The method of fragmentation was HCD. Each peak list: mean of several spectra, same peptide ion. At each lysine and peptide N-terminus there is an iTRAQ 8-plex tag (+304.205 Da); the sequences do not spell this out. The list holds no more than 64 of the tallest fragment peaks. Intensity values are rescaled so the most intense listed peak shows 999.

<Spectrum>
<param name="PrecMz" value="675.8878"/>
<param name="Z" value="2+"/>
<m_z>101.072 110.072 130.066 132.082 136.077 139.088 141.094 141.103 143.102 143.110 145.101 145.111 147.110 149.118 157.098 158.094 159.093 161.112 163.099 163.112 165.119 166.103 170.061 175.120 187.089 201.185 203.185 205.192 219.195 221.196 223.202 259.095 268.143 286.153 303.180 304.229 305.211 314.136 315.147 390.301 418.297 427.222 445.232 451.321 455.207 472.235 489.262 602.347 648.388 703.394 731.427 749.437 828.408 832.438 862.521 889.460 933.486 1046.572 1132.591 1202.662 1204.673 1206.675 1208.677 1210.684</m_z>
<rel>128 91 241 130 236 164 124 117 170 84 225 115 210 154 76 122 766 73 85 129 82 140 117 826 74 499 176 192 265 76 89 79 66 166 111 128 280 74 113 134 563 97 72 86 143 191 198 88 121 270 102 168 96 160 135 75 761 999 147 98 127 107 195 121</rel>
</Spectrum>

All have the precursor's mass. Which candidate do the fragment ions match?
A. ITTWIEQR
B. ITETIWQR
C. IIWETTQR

B (ITETIWQR). The matched b and y ions number 5 for A, 11 for B and 4 for C.

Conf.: confident
Peak annotations: 101.07 imm(Q), 158.09 y1-NH3, 159.09 imm(W), 175.12 y1, 286.15 y2-NH3, 303.18 y2, 305.21 whole tag, 390.30 a1, 418.30 b1, 445.23 internal-TETI, 472.24 y3-NH3, 489.26 y3, 602.35 y4, 648.39 b3, 703.39 y5, 731.43 b4-H2O, 749.44 b4, 832.44 y6, 862.52 b5, 933.49 y7